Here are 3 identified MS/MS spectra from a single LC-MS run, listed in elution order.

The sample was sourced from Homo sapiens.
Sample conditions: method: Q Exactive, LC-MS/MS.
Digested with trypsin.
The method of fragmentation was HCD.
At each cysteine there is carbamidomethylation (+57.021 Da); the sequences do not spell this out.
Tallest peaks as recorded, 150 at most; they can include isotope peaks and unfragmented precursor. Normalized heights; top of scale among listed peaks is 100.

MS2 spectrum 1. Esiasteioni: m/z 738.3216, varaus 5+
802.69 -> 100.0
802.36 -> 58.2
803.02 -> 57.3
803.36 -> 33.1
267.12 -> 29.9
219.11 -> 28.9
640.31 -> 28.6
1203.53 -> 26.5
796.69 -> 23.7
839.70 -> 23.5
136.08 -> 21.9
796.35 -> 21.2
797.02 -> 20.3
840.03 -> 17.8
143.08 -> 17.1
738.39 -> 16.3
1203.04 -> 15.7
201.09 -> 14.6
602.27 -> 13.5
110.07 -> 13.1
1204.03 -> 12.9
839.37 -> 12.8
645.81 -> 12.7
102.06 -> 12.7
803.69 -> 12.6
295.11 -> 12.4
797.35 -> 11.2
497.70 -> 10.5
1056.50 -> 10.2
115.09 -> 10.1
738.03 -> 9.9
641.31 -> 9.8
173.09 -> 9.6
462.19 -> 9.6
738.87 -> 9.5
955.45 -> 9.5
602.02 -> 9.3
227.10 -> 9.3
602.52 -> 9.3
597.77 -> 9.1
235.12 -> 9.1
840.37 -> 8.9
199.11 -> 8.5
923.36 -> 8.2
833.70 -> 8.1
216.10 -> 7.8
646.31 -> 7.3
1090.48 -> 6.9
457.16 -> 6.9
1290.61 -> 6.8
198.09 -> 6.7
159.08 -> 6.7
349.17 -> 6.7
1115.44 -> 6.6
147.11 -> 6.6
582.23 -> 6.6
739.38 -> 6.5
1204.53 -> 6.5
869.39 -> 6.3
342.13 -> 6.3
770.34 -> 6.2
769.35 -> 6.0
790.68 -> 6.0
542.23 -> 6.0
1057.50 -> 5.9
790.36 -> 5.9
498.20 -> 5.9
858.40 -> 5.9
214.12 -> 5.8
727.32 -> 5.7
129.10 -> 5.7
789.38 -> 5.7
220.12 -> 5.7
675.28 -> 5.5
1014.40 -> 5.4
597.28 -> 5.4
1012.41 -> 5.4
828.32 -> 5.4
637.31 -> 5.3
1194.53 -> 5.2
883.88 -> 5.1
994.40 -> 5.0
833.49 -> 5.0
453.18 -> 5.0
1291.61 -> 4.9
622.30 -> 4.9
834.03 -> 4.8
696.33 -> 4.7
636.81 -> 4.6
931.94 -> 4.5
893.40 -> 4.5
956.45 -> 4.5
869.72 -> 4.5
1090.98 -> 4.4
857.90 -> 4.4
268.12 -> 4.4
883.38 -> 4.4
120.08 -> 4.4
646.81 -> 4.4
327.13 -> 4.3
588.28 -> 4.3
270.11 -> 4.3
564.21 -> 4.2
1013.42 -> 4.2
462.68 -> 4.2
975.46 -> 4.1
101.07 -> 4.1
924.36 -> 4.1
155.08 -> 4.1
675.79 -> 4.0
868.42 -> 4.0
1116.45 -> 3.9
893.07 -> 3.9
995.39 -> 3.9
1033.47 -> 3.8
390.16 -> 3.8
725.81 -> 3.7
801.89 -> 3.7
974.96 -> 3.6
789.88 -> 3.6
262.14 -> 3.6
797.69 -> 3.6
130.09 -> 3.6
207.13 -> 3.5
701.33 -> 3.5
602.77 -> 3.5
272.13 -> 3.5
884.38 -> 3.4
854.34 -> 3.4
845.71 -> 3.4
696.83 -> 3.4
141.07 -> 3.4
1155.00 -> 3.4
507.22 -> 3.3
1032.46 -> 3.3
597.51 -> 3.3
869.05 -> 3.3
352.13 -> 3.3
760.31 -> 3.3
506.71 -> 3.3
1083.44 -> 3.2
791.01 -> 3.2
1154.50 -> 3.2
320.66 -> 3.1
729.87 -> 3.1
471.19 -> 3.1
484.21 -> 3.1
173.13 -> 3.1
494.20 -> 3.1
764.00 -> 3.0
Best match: YMGTESQGSAAAEPEDDSFHWTPHTSVEPGHSDK
Confidence: 99%
Peak identities: 147.11 y1 +K, 262.14 y2 +D, 349.17 y3 +S, 272.13 y5++ +GH, 640.31 y6 +P, 320.66 y6++, 769.35 y7 +E, 868.42 y8 +V, 955.45 y9 +S, 1056.50 y10 +T, 597.28 y11++ +H, 1290.61 y12 +P, 645.81 y12++, 696.33 y13++ +T, 789.38 y14++ +W, 857.90 y15++ +H, 974.96 y17++ +SF, 1032.46 y18++ +D, 1203.04 y21++ +PED, 802.36 y21+++, 869.05 y23+++ +AE, 295.11 b2 +YM, 352.13 b3 +G, 453.18 b4 +T, 582.23 b5 +E, 854.34 b8 +SQG, 1012.41 b10 +SA, 1083.44 b11 +A, 1154.50 b12 +A, 129.10 y1-H2O, 130.09 y1-NH3, 622.30 y6-H2O, 588.28 y11-H2O++, 636.81 y12-H2O++, 1194.53 y21-NH3++, 564.21 b5-H2O, 923.36 b9-H2O, 994.40 b10-H2O, 267.12 a2, 198.09 int. GSA-H2O, 214.12 int. AAA, 216.10 int. GSA, 342.13 int. PED, 457.16 int. PEDD, 494.20 int. PGHSD, 101.07 Q immonium, 102.06 E immonium, 110.07 H immonium, 120.08 F immonium, 136.08 Y immonium, 268.12 a2 isotope, 637.31 y12-H2O++ isotope, 641.31 y6 isotope, 646.31 y12++ isotope, 646.81 y12++ 2nd isotope, 789.88 y14++ isotope, 802.69 y21+++ isotope, 803.02 y21+++ 2nd isotope, 803.36 y21+++ 3rd isotope, 858.40 y15++ isotope, 869.39 y23+++ isotope, 869.72 y23+++ 2nd isotope, 924.36 b9-H2O isotope, 956.45 y9 isotope, 975.46 y17++ isotope, 1013.42 b10 isotope, 1057.50 y10 isotope, 1203.53 y21++ isotope, 1204.03 y21++ 2nd isotope, 1204.53 y21++ 3rd isotope, 1291.61 y12 isotope

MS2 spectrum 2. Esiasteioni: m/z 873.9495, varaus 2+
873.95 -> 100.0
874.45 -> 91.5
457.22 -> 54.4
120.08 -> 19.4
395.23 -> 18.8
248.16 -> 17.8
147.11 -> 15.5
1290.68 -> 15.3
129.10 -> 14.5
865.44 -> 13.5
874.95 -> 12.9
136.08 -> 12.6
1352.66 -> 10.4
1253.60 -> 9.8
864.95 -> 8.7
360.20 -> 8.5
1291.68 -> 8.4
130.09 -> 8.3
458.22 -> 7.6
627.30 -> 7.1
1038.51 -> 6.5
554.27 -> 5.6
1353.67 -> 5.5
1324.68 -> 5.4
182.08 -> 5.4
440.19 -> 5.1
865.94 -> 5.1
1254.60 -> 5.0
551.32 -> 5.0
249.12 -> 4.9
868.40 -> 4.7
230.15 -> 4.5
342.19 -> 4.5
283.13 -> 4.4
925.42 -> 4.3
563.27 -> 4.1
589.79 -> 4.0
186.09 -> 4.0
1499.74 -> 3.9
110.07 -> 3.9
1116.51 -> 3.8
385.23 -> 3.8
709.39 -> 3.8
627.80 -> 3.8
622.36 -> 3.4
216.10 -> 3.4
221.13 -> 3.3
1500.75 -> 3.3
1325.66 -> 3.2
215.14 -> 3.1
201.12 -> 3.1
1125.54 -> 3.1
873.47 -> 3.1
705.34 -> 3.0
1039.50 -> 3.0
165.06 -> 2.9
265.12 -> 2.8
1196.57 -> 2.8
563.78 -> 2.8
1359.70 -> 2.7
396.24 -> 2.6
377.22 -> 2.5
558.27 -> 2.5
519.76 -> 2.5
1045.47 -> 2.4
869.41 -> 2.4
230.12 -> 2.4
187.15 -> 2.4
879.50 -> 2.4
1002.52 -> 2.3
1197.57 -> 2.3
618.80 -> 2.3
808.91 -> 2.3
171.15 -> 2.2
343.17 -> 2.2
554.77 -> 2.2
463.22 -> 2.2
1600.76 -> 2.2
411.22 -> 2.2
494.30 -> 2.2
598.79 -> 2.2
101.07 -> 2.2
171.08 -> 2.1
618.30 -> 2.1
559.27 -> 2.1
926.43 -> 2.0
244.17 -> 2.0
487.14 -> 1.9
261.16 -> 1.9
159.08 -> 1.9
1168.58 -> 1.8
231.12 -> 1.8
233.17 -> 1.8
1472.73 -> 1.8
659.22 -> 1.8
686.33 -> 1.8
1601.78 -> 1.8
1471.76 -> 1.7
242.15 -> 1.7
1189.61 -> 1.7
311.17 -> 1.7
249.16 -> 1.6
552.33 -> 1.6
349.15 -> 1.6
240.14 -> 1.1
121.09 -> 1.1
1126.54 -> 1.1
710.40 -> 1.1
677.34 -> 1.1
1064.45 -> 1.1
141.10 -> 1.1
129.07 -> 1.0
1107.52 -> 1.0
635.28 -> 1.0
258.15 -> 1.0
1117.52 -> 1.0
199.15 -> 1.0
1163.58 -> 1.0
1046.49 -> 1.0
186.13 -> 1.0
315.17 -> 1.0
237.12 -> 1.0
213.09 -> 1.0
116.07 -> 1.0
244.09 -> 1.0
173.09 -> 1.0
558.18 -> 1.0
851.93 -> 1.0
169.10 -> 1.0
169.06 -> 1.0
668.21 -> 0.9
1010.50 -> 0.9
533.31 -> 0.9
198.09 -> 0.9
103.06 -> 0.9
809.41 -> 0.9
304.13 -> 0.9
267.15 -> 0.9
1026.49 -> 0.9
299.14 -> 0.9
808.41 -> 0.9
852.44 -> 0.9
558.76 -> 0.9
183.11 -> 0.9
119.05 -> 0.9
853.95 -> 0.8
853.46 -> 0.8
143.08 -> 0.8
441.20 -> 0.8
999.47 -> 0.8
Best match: RANN(deam)TFYGLSAGVFTK
Confidence: 90%
Could also be: RAN(deam)NTFYGLSAGVFTK (confidence 10%)
Positional isomers that this scan does not fully resolve.
Peak identities (best match): 147.11 y1 +K, 248.16 y2 +T, 395.23 y3 +F, 494.30 y4 +V, 551.32 y5 +G, 622.36 y6 +A, 709.39 y7 +S, 879.50 y9 +GL, 1290.68 y12 +TFY, 342.19 b3 +RAN, 457.22 b4 +N(deam), 558.27 b5 +T, 705.34 b6 +F, 868.40 b7 +Y, 925.42 b8 +G, 463.22 b8++, 1038.51 b9 +L, 519.76 b9++, 1125.54 b10 +S, 563.27 b10++, 1196.57 b11 +A, 598.79 b11++, 1253.60 b12 +G, 627.30 b12++, 1352.66 b13 +V, 1499.74 b14 +F, 1600.76 b15 +T, 129.10 y1-H2O, 130.09 y1-NH3, 230.15 y2-H2O, 377.22 y3-H2O, 533.31 y5-H2O, 440.19 b4-NH3, 1107.52 b10-H2O, 554.27 b10-H2O++, 589.79 b11-H2O++, 618.30 b12-H2O++, 618.80 b12-NH3++, 677.34 a6, 1010.50 a9, 1168.58 a11, 1324.68 a13, 864.95 prec-H2O++, 865.44 prec-NH3++, 873.95 prec++, 101.07 int. AG-CO, 129.07 int. AG, 159.08 int. SA, 183.11 int. LS-H2O, 186.09 int. AN, 198.09 int. SAG-H2O, 201.12 int. LS, 216.10 int. SAG, 221.13 int. TF-CO, 240.14 int. GLS-H2O, 249.12 int. TF, 258.15 int. GLS, 315.17 int. SAGV, 120.08 F immonium, 136.08 Y immonium, 121.09 F immonium isotope, 249.16 y2 isotope, 396.24 y3 isotope, 458.22 b4 isotope, 552.33 y5 isotope, 554.77 b10-H2O++ isotope, 563.78 b10++ isotope, 627.80 b12++ isotope, 869.41 b7 isotope, 874.45 prec++ isotope, 874.95 prec++ 2nd isotope, 926.43 b8 isotope, 1126.54 b10 isotope, 1197.57 b11 isotope, 1254.60 b12 isotope, 1291.68 y12 isotope, 1353.67 b13 isotope, 1500.75 b14 isotope

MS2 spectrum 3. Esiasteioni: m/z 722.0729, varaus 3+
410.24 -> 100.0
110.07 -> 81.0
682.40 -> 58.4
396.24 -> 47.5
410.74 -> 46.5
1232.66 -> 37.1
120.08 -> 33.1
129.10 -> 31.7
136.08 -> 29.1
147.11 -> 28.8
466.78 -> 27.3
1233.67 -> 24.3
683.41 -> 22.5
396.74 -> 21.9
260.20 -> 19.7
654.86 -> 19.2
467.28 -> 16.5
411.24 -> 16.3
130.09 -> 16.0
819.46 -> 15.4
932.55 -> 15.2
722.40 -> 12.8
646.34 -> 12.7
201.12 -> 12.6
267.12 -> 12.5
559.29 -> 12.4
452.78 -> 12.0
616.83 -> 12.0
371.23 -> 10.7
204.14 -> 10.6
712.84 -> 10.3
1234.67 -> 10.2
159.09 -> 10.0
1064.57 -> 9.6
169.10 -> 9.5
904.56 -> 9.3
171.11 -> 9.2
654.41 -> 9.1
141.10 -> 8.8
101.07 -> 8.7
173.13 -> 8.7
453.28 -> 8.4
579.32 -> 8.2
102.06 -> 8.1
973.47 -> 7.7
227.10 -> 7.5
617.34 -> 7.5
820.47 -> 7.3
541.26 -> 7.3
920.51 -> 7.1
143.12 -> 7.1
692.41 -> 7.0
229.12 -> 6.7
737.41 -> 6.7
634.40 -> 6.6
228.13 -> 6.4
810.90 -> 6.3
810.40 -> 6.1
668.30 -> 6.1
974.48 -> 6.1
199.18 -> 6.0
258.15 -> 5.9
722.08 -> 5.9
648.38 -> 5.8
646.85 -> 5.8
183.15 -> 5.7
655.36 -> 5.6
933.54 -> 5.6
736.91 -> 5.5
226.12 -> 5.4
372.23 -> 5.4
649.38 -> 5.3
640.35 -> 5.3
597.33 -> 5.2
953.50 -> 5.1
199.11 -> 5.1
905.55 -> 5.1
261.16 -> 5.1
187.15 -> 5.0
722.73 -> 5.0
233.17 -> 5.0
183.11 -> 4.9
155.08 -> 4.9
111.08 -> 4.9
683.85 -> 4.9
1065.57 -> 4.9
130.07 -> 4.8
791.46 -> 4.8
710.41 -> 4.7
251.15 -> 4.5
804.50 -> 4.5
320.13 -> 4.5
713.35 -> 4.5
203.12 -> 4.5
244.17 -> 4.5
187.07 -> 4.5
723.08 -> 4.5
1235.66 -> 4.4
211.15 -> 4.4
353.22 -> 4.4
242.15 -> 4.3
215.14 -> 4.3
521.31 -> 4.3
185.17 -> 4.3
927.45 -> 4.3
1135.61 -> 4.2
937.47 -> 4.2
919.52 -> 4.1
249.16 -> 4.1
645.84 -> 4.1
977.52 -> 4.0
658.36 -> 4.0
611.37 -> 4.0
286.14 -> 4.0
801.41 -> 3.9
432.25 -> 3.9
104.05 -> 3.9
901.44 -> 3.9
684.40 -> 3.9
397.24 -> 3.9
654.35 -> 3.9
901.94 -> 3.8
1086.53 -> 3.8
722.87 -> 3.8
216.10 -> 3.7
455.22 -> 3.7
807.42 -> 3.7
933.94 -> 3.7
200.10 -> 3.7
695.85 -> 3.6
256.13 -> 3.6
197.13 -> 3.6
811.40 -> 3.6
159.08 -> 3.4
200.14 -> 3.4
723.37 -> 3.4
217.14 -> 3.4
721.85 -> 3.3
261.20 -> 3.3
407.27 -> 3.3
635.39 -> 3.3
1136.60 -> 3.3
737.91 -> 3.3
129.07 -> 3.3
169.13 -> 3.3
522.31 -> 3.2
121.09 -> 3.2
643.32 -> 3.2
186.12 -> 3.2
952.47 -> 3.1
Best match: VRAGAVGAHLPASGLDIFGDLK
Confidence: 99%
Peak identities: 147.11 y1 +K, 260.20 y2 +L, 432.25 y4 +GD, 579.32 y5 +F, 692.41 y6 +I, 807.42 y7 +D, 920.51 y8 +L, 1064.57 y10 +SG, 1135.61 y11 +A, 1232.66 y12 +P, 616.83 y12++, 611.37 b7, 682.40 b8 +A, 819.46 b9 +H, 410.24 b9++, 932.55 b10 +L, 466.78 b10++, 736.91 b16++, 129.10 y1-H2O, 130.09 y1-NH3, 654.41 a8, 791.46 a9, 904.56 a10, 722.08 prec+++, 101.07 int. AG-CO, 129.07 int. AG, 141.10 int. PA-CO, 143.12 int. AV-CO, 159.08 int. AS, 169.10 int. PA, 171.11 int. AV, 183.15 int. LP-CO, 200.10 int. AGA, 201.12 int. LD-CO, 211.15 int. LP, 216.10 int. ASG, 228.13 int. GAV, 229.12 int. LD, 233.17 int. IF-CO, 251.15 int. HL, 256.13 int. PAS, 258.15 int. SGL, 261.16 int. IF, 286.14 int. GLD, 320.13 int. FGD, 541.26 int. PASGLD, 110.07 H immonium, 120.08 F immonium, 111.08 H immonium isotope, 121.09 F immonium isotope, 261.20 y2 isotope, 410.74 b9++ isotope, 411.24 b9++ 2nd isotope, 467.28 b10++ isotope, 617.34 y12++ isotope, 683.41 b8 isotope, 722.40 prec+++ isotope, 722.73 prec+++ 2nd isotope, 737.41 b16++ isotope, 820.47 b9 isotope, 1065.57 y10 isotope, 1136.60 y11 isotope, 1233.67 y12 isotope, 1234.67 y12 2nd isotope